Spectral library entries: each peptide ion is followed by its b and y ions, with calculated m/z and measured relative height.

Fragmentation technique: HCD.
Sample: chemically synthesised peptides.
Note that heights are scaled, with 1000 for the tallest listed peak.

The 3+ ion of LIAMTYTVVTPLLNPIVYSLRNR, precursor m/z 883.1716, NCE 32
175.1190, 178 (y1)
227.1754, 445 (b2)
298.2125, 495 (b3)
530.3007, 47 (b5)
559.3275, 53 (y9(2+))
616.3489, 39 (y10(2+))
777.9594, 539 (y13(2+))
828.4832, 544 (y14(2+))
878.0174, 1000 (y15(2+))
927.5516, 456 (y16(2+))
978.0754, 731 (y17(2+))
1059.6072, 448 (y18(2+))
1110.1310, 497 (y19(2+))
1175.6512, 211 (y20(2+))
1211.1698, 367 (y21(2+))
1231.6906, 79 (y10)

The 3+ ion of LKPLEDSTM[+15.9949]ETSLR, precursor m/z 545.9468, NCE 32
175.1190, 211 (y1)
238.6450, 21 (y4(2+))
242.1863, 452 (b2)
288.2030, 85 (y2)
339.2391, 20 (b3)
348.7000, 13 (b6(2+))
375.2350, 400 (y3)
376.6840, 138 (y6(2+))
427.2078, 92 (y7(2+))
452.3231, 20 (b4)
476.2827, 740 (y4)
581.3657, 25 (b5)
605.3253, 1000 (y5)
631.3027, 56 (b11(2+))
649.3007, 24 (y11(2+))
674.8187, 12 (b12(2+))
696.3926, 38 (b6)
697.8270, 336 (y12(2+))
752.3607, 393 (y6)
761.8745, 33 (y13(2+))
783.4247, 53 (b7)
853.4084, 80 (y7)
884.4724, 76 (b8)
940.4404, 70 (y8)
1031.5078, 16 (b9)
1055.4674, 89 (y9)
1160.5504, 12 (b10)
1184.5100, 153 (y10)
1261.5980, 14 (b11)
1297.5940, 48 (y11)

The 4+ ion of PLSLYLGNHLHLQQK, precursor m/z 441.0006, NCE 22
147.1128, 24 (y1)
211.1441, 63 (b2)
258.6606, 24 (y4(2+))
298.1761, 62 (b3)
339.8578, 8 (y8(3+))
358.8650, 52 (y9(3+))
383.7321, 18 (y6(2+))
396.5596, 135 (y10(3+))
403.2299, 23 (y3)
411.2602, 202 (b4)
415.8961, 18 (b11(3+))
450.9141, 75 (y11(3+))
452.2616, 66 (y7(2+))
488.6088, 11 (y12(3+))
509.2831, 87 (y8(2+))
516.3140, 33 (y4)
517.6194, 90 (y13(3+))
537.7938, 1000 (y9(2+))
538.9632, 13 (b14(3+))
555.3141, 53 (y14(3+))
574.3235, 312 (b5)
594.3358, 517 (y10(2+))
623.3406, 23 (b11(2+))
653.3729, 44 (y5)
675.8675, 208 (y11(2+))
732.4095, 36 (y12(2+))
766.4570, 12 (y6)
775.9255, 26 (y13(2+))

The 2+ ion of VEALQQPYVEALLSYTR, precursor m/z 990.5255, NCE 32
175.1190, 62 (y1)
229.1183, 225 (b2)
276.1666, 31 (y2)
300.1554, 424 (b3)
413.2395, 107 (b4)
439.2299, 41 (y3)
526.2620, 129 (y4)
541.2980, 69 (b5)
639.3461, 66 (y5)
669.3566, 54 (b6)
752.4301, 40 (y6)
823.4672, 99 (y7)
952.5098, 127 (y8)
1051.5782, 59 (y9)
1214.6416, 59 (y10)
1311.6943, 1000 (y11)
1439.7529, 224 (y12)
1567.8115, 67 (y13)

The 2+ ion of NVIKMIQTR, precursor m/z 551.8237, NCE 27
175.1190, 950 (y1)
214.1186, 603 (b2)
276.1666, 84 (y2)
327.2027, 542 (b3)
388.7260, 156 (y6(2+))
404.2252, 102 (y3)
445.2680, 591 (y7(2+))
517.3093, 250 (y4)
648.3497, 900 (y5)
776.4447, 1000 (y6)
889.5288, 801 (y7)

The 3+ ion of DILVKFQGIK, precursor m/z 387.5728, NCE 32
147.1128, 1000 (y1)
229.1183, 243 (b2)
260.1969, 473 (y2)
317.2183, 184 (y3)
360.7238, 268 (y6(2+))
410.2580, 128 (y7(2+))
445.2769, 115 (y4)
466.8000, 60 (y8(2+))
592.3453, 614 (y5)
720.4403, 771 (y6)
819.5087, 117 (y7)

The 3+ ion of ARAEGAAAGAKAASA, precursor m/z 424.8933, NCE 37
177.0870, 185 (y2)
228.1455, 60 (b2)
248.1241, 13 (y3)
278.6455, 20 (b6(2+))
349.6826, 15 (b8(2+))
428.2252, 162 (b4)
447.2562, 155 (y5)
485.2467, 427 (b5)
513.2780, 71 (b12(2+))
518.2933, 91 (y6)
548.7965, 13 (b13(2+))
556.2838, 1000 (b6)
575.3148, 284 (y7)
627.3209, 799 (b7)
646.3519, 81 (y8)
698.3580, 49 (b8)
755.3795, 86 (b9)
826.4166, 106 (b10)

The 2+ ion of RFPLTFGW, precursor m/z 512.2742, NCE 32
205.0972, 871 (y1)
262.1186, 991 (y2)
304.1768, 157 (b2)
308.1843, 20 (b5(2+))
401.2296, 19 (b3)
409.1870, 73 (y3)
510.2347, 13 (y4)
514.3137, 255 (b4)
615.3613, 638 (b5)
720.3715, 20 (y6)
762.4297, 573 (b6)
819.4512, 1000 (b7)